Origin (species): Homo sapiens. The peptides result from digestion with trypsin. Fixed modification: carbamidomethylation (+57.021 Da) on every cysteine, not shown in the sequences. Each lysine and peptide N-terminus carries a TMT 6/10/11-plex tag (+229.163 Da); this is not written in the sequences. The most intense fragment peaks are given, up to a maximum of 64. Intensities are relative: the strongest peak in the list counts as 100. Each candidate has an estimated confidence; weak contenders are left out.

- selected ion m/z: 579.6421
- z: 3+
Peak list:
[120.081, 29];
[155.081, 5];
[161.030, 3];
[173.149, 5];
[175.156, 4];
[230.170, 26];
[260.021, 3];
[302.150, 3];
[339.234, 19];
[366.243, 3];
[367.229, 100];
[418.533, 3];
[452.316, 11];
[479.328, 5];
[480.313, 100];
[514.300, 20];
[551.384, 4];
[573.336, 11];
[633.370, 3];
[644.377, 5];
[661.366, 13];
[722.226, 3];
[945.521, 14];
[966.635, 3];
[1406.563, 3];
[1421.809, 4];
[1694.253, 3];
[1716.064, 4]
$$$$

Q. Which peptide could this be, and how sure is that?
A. HFFMPGFAPLTSR
Confidence: 99%

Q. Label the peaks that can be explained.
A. {"y5": 573.34, "y6": 644.38, "y9": 945.52, "b1": 367.23, "b2": 514.30, "b3": 661.37, "a1": 339.23, "a3": 633.37, "int. PG": 155.08, "int. PGF": 302.15, "Imm-F": 120.08, "intact tag": 230.17}

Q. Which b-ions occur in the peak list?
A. b1, b2 and b3.

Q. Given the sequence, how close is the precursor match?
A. That is an error of -1.5 ppm, since the calculated m/z is 579.6430.

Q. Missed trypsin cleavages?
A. None.

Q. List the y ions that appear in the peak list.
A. y5, y6 and y9.